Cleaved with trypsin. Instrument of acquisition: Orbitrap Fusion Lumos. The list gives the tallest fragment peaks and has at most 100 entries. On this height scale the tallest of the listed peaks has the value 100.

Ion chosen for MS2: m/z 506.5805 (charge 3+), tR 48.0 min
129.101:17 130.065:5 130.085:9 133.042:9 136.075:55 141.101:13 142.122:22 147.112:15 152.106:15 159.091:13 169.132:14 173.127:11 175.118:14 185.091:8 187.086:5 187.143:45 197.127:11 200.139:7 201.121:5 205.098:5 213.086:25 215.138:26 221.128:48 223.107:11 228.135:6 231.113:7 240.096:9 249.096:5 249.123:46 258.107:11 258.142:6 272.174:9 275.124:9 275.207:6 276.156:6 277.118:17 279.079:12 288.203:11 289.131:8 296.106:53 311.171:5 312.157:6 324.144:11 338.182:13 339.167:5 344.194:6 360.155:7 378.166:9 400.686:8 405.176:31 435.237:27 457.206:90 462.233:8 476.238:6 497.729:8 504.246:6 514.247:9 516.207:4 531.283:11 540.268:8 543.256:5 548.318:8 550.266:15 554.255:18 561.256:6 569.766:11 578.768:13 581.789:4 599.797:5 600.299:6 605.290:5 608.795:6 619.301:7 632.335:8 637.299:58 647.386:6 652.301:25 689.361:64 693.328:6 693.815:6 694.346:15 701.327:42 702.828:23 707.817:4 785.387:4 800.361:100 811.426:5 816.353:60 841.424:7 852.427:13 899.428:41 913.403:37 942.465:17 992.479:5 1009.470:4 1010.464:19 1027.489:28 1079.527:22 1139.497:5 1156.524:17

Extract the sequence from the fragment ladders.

Precursor m/z 506.5805 at 3+ works out to 1516.720 Da neutral mass.

For the y series, read from the C-terminus and start from water plus a proton (19.018):
y1 147.112: +128.094 = K
y2 275.207: +128.095 = K
y3 435.237: +160.030 = C(+57.02)
y4 550.266: +115.029 = D
y5 637.299: +87.033 = S
y6 800.361: +163.062 = Y
y7 899.428: +99.067 = V
y8 1027.489: +128.061 = Q
y9 1156.524: +129.035 = E
From the last y ion up to MH+: 361.20 = an unresolved gap

b series, reading in from the N-terminus, initial value a proton (1.007):
b2 215.138: +214.131 = a mass that would fit L/I + T
b? 619.301: +404.163 = an unresolved gap

b 215.138 plus y 1156.524 differs from the neutral mass plus two protons by 147.07 = F

Together the steps give <214.131>FEQVYSDC[Carbamidomethyl]KK, with each open stretch written as its mass.

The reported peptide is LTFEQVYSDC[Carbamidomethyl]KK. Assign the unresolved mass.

- LT: calculated 214.132, observed 214.131
Its calculated mass is 1516.723 Da, and the precursor gives 1516.720.

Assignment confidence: 99%
Ion assignments: 129.101 y1-H2O | 130.085 y1-NH3 | 133.042 imm. C(cam) | 136.075 imm. Y | 147.112 y1 | 187.143 a2 | 197.127 b2-H2O | 215.138 b2 | 275.207 y2 | 344.194 b3-H2O | 360.155 int. TFE-H2O | 378.166 int. TFE | 400.686 y6^2 | 405.176 int. FEQ | 435.237 y3 | 504.246 int. FEQV | 514.247 y8^2 | 550.266 y4 | 569.766 y9-H2O^2 | 578.768 y9^2 | 619.301 b5 | 637.299 y5 | 652.301 y10^2 | 693.815 y11-H2O^2 | 702.828 y11^2 | 800.361 y6 | 899.428 y7 | 1009.470 y8-H2O | 1010.464 y8-NH3 | 1027.489 y8 | 1139.497 y9-NH3 | 1156.524 y9
Likely interfering peptide: VPDFSEYR/2 at m/z 506.74, with 175.118 y1 | 312.157 b3 | 338.182 y2 | 554.255 y4 | 701.327 y5 | 816.353 y6 | 913.403 y7